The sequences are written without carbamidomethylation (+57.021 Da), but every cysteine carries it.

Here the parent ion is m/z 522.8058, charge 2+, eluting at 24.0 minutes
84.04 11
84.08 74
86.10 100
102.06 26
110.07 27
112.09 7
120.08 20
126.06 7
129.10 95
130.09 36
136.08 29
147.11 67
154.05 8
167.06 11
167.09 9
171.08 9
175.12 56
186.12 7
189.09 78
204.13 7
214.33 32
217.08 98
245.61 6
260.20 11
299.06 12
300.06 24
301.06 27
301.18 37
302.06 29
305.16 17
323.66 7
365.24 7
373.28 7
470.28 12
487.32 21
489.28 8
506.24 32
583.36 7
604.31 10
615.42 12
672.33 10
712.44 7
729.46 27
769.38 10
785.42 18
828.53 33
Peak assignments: 84.04 imm. E-18, 84.08 imm. K-17, 86.10 imm. L/I, 102.06 imm. E, 129.10 y1-18, 130.09 y1-17, 147.11 y1, 189.09 a2, 217.08 b2, 260.20 y2, 365.24 y6^2, 373.28 y3, 470.28 y8-18^2, 487.32 y4, 615.42 y5, 672.33 b6, 712.44 y6-17, 729.46 y6, 785.42 b7, 828.53 y7
Peptide: SEVNKNLLK (prob. 99%)
Theoretical neutral mass: 1043.5975 Da; Backbone bonds with an ion: 7 of 8; Residues the ladder does not order: S1-E2

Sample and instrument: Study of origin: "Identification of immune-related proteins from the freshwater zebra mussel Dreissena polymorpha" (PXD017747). organism=Dreissena polymorpha. The sample was digested using trypsin. Acquired on Q Exactive HF.